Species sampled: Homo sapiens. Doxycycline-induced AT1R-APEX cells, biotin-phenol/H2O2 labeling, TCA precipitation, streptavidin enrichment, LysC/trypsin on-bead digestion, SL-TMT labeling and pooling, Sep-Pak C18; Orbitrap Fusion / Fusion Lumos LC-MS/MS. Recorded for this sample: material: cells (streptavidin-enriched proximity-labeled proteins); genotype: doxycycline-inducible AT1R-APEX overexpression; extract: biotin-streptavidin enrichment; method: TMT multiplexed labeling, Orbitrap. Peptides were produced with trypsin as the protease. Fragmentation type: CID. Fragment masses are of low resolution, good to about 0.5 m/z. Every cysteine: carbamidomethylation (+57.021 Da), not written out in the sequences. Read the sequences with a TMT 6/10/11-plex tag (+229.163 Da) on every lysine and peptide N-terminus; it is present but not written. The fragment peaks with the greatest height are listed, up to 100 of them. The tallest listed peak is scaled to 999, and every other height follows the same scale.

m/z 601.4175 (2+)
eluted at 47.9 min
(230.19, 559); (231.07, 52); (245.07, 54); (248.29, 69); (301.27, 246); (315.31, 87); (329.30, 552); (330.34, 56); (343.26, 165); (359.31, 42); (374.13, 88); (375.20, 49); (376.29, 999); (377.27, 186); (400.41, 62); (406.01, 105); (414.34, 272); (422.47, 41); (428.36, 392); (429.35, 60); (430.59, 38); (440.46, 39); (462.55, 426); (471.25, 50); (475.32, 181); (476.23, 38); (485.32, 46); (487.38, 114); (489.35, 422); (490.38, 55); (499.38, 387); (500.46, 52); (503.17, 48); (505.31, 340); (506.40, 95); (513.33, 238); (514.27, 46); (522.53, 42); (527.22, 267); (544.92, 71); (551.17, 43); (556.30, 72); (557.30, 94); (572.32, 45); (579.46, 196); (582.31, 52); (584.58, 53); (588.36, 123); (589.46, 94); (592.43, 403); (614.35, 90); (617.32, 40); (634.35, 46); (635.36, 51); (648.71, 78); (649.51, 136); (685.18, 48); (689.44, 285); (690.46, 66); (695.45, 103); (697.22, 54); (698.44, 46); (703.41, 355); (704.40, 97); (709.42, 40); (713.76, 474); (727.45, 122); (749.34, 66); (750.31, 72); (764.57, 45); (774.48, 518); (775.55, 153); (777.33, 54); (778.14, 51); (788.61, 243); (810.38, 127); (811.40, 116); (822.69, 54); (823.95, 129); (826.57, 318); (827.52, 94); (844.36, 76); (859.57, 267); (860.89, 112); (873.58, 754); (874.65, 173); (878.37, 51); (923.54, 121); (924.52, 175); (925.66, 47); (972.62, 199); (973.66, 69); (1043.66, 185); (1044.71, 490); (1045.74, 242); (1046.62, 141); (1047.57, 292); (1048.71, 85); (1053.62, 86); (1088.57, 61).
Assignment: LAVTLVK 80%
Measured neutral mass: 1200.820 Da
Interpreted peaks: a1 = 315.31; b1 = 343.26; y1-NH3 = 359.31; y1 = 376.29; y1 isotope = 377.27; b2 = 414.34; y2 = 475.32; y2 isotope = 476.23; a3 = 485.32; b3 = 513.33; b3 isotope = 514.27; y3 = 588.36; prec-H2O^2+ = 592.43; b4 = 614.35; y4 = 689.44; y4 isotope = 690.46; b5-H2O = 709.42; b5 = 727.45; y5 = 788.61; b6 = 826.57; b6 isotope = 827.52; y6 = 859.57